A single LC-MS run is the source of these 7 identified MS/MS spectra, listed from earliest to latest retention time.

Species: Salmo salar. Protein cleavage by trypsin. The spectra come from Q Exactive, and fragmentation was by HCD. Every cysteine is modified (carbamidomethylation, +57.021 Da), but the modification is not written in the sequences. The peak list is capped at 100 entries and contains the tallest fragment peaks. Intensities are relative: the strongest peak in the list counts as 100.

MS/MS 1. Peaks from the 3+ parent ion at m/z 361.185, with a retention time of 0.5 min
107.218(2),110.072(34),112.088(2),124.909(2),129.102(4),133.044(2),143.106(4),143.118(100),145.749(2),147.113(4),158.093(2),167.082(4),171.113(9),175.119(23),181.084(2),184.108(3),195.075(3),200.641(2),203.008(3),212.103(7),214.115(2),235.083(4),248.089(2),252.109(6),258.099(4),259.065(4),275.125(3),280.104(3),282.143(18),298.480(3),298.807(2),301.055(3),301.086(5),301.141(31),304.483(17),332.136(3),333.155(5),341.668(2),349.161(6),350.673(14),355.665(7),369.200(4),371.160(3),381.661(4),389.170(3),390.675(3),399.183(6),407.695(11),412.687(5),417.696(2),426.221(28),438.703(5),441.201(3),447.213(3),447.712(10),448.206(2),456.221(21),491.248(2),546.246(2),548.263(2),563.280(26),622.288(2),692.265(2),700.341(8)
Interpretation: GIPNHHGGHR
How sure: 99%
Lower-ranked matches: none in contention
Chemical formula: C45H68N20O12 | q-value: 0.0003
Peak assignments: {"Imm-H": 110.072, "Imm-R-NH3": 112.088, "a(2)": 143.118, "y(1)-NH3": 158.093, "b(2)": 171.113, "y(1)": 175.119, "int PN-CO": 184.108, "int PN": 212.103, "int NH": 252.109, "int HH": 275.125, "y(5)^2": 282.143, "y(8)^3": 304.483, "int PNH": 349.161, "y(6)^2": 350.673, "y(3)": 369.200, "int NHH": 389.170, "y(7)-NH3^2": 399.183, "y(7)^2": 407.695, "y(4)": 426.221, "y(8)-NH3^2": 447.712, "y(8)^2": 456.221, "y(5)": 563.280, "y(6)": 700.341}

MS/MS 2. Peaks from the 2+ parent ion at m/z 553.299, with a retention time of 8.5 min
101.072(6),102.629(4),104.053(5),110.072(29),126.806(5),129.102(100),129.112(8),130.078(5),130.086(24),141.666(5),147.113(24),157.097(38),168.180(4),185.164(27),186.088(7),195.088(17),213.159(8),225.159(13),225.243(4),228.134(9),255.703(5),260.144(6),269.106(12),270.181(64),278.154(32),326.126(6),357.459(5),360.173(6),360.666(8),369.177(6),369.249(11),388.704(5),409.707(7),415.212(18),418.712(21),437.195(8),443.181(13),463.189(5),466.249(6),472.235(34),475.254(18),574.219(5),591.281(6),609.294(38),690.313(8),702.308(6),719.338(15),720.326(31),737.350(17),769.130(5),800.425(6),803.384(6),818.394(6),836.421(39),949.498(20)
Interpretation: GVIVQHGHMK
How sure: 99%
Lower-ranked matches: none in contention
Chemical formula: C48H80N16O12S | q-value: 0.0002
Peak assignments: {"Imm-Q": 101.072, "Imm-M": 104.053, "Imm-H": 110.072, "a(2)": 129.102, "y(1)-NH3": 130.086, "y(1)": 147.113, "b(2)": 157.097, "int VI-CO": 185.164, "int HG": 195.088, "int VI": 213.159, "int VQ": 228.134, "y(2)-H2O": 260.144, "int HM": 269.106, "b(3)": 270.181, "y(2)": 278.154, "int GHM": 326.126, "y(6)-NH3^2": 360.666, "y(6)^2": 369.177, "b(4)": 369.249, "y(3)": 415.212, "y(7)^2": 418.712, "int HGHM": 463.189, "y(4)": 472.235, "y(8)^2": 475.254, "y(5)": 609.294, "y(6)-NH3": 720.326, "y(6)": 737.350, "y(7)": 836.421, "y(8)": 949.498}

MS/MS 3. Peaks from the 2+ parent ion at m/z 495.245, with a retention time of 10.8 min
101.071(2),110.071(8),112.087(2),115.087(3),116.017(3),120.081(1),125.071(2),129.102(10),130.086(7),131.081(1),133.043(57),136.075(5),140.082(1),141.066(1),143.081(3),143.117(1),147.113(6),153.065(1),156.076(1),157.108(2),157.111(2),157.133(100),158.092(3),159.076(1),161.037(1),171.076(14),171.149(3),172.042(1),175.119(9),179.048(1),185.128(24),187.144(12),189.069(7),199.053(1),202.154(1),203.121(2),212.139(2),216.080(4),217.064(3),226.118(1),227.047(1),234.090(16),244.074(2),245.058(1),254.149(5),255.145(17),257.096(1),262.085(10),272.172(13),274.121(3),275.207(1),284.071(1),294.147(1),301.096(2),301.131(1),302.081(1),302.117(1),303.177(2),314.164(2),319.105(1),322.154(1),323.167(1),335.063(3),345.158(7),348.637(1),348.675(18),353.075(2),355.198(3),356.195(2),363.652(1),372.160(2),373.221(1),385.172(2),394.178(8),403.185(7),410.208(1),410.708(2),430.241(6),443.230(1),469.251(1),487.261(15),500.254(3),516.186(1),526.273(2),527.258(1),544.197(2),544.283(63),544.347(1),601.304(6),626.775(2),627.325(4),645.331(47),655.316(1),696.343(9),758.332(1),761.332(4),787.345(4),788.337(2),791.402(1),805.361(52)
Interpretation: AICTGGGTPR
How sure: 99%
Lower-ranked matches: none in contention
Chemical formula: C39H68N14O14S | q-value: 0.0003
Peak assignments: {"Imm-R-NH3": 112.087, "int TG-CO": 131.081, "Imm-C(cam)": 133.043, "int TG-H2O": 141.066, "y(1)-H2O": 157.108, "a(2)": 157.133, "y(1)-NH3": 158.092, "int TG": 159.076, "y(1)": 175.119, "b(2)": 185.128, "int CT-CO": 234.090, "int CT-H2O": 244.074, "y(2)-NH3": 255.145, "int CT": 262.085, "y(2)": 272.172, "int IC": 274.121, "int CTG-H2O": 301.096, "y(7)-H2O^2": 314.164, "int CTG": 319.105, "y(7)^2": 323.167, "b(3)": 345.158, "y(3)-NH3": 356.195, "y(3)": 373.221, "y(8)-H2O^2": 394.178, "y(8)^2": 403.185, "y(4)": 430.241, "y(5)-H2O": 469.251, "y(5)": 487.261, "y(6)-H2O": 526.273, "y(6)-NH3": 527.258, "y(6)": 544.283, "y(7)-H2O": 627.325, "y(7)": 645.331, "y(8)-H2O": 787.345, "y(8)-NH3": 788.337, "y(8)": 805.361}

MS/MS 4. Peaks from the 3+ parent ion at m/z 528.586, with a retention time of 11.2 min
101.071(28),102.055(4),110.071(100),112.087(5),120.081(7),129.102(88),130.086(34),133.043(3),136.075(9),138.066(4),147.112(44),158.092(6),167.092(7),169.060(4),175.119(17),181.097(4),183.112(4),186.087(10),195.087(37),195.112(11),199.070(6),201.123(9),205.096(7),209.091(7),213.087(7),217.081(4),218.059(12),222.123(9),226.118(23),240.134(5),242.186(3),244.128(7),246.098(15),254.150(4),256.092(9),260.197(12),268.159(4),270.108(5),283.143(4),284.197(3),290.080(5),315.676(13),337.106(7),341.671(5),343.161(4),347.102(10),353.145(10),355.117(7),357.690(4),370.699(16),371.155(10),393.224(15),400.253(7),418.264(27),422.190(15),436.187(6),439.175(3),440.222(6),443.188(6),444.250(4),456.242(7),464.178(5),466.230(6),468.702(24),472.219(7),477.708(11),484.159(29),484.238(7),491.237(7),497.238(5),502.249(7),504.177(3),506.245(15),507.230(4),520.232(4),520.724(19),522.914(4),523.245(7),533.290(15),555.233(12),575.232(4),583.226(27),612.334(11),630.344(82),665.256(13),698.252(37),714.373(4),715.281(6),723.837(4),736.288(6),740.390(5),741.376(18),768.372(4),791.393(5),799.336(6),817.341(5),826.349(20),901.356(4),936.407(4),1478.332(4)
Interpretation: HGCEVDKQPDGTLK
How sure: 99%
Lower-ranked matches: none in contention
Chemical formula: C65H106N20O24S | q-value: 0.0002
Peak assignments: {"Imm-Q": 101.071, "Imm-E": 102.055, "Imm-H": 110.071, "y(1)-H2O": 129.102, "y(1)-NH3": 130.086, "Imm-C(cam)": 133.043, "y(1)": 147.112, "a(2)": 167.092, "b(2)": 195.087, "y(4)-NH3^2": 201.123, "int PD": 213.087, "int GC": 218.059, "int QP": 226.118, "y(2)-H2O": 242.186, "int DK": 244.128, "y(2)": 260.197, "int PDG": 270.108, "int CE": 290.080, "y(6)^2": 315.676, "b(3)-H2O": 337.106, "int GCE": 347.102, "b(3)": 355.117, "y(7)-H2O^2": 370.699, "int PDGT": 371.155, "y(4)-H2O": 400.253, "y(4)": 418.264, "b(8)-H2O^2": 468.702, "b(8)^2": 477.708, "b(4)": 484.159, "int PDGTL": 484.238, "int CEVD": 504.177, "precursor-NH3^3": 522.914, "precursor-NH3^3 13C": 523.245, "y(5)": 533.290, "a(5)": 555.233, "b(10)-NH3^2": 575.232, "b(5)": 583.226, "y(6)-H2O": 612.334, "y(6)": 630.344, "b(6)": 698.252, "y(7)-H2O": 740.390, "y(7)-NH3": 741.376, "b(7)": 826.349}

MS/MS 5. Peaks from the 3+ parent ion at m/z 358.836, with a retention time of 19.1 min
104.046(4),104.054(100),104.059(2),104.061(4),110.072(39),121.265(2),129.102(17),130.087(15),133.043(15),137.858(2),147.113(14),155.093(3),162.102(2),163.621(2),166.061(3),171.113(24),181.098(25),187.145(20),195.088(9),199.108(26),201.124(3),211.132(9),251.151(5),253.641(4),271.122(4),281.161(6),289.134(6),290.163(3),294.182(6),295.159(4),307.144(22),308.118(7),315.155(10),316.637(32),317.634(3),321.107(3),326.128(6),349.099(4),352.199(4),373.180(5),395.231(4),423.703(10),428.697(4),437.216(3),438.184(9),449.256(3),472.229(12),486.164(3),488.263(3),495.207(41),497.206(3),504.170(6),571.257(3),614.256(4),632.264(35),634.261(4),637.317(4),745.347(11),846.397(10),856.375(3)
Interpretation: MPTIHGMCK
How sure: 99%
Lower-ranked matches: none in contention
Chemical formula: C44H75N13O12S3 | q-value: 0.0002
Peak assignments: {"Imm-M": 104.054, "Imm-H": 110.072, "y(1)-H2O": 129.102, "y(1)-NH3": 130.087, "Imm-C(cam)": 133.043, "y(1)": 147.113, "int PT-CO": 171.113, "int PT-H2O": 181.098, "int HG": 195.088, "int PT": 199.108, "int IH": 251.151, "y(2)-H2O": 289.134, "y(2)": 307.144, "y(8)^3": 315.155, "y(5)^2": 316.637, "int HGM": 326.128, "int GMC": 349.099, "int TIH": 352.199, "y(6)^2": 373.180, "y(7)^2": 423.703, "y(3)": 438.184, "y(8)^2": 472.229, "y(4)": 495.207, "y(5)": 632.264, "b(6)": 637.317, "y(6)": 745.347, "y(7)": 846.397}

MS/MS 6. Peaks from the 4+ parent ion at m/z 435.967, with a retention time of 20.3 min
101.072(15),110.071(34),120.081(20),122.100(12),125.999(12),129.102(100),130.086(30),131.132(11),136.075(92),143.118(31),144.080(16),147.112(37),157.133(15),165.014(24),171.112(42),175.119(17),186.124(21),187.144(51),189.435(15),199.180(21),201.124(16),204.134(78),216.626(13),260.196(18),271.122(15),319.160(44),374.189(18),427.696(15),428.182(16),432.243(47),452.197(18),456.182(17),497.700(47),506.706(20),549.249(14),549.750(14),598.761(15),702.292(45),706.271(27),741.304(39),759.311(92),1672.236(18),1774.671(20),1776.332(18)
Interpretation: CKPCHNGGTLALLDGK
How sure: 90%
Lower-ranked matches: none in contention
Chemical formula: C72H121N23O23S2 | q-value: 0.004
Peak assignments: {"Imm-H": 110.071, "y(1)-H2O": 129.102, "y(1)-NH3": 130.086, "y(1)": 147.112, "y(2)-H2O": 186.124, "y(2)": 204.134, "y(4)^2": 216.626, "b(2)-H2O": 271.122, "y(3)": 319.160, "y(4)": 432.243, "b(8)^2": 456.182, "b(9)-H2O^2": 497.700, "b(9)^2": 506.706, "b(11)^2": 598.761}

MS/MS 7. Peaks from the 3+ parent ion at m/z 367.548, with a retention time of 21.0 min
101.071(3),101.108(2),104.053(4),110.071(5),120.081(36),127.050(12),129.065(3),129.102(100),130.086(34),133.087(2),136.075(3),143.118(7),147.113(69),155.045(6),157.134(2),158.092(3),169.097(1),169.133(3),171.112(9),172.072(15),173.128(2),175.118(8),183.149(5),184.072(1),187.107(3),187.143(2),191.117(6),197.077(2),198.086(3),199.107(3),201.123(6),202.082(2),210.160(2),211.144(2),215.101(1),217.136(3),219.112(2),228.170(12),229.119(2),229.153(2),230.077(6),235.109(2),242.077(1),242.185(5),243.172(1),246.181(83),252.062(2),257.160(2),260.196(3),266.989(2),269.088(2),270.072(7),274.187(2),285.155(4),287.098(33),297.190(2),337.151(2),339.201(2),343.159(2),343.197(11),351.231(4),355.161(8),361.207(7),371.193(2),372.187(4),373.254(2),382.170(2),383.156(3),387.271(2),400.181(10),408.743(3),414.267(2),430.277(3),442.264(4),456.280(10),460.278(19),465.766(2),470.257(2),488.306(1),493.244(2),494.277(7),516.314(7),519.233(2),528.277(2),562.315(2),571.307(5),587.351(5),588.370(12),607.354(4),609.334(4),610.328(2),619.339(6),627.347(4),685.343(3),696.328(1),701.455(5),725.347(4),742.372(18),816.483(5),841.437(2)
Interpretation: LGNDLKVDVK
How sure: 99%
Lower-ranked matches: none in contention
Chemical formula: C48H85N13O16 | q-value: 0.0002
Peak assignments: {"Imm-K": 101.108, "y(1)-H2O": 129.102, "y(1)-NH3": 130.086, "a(2)": 143.118, "y(1)": 147.113, "b(2)": 171.112, "int GN": 172.072, "int VD-CO": 187.107, "int DL-CO": 201.123, "int ND-CO": 202.082, "int VD": 215.101, "y(2)-H2O": 228.170, "int DL": 229.119, "y(2)-NH3": 229.153, "int ND": 230.077, "int LK": 242.185, "y(2)": 246.181, "a(3)": 257.160, "b(3)": 285.155, "int GND": 287.098, "int NDL": 343.159, "y(3)-H2O": 343.197, "y(6)^2": 351.231, "y(3)": 361.207, "a(4)": 372.187, "b(4)-H2O": 382.170, "b(4)-NH3": 383.156, "b(4)": 400.181, "y(7)^2": 408.743, "y(4)-H2O": 442.264, "int DLKV": 456.280, "y(4)": 460.278, "y(8)^2": 465.766, "y(9)^2": 494.277, "y(5)": 588.370, "y(6)": 701.455, "y(7)": 816.483}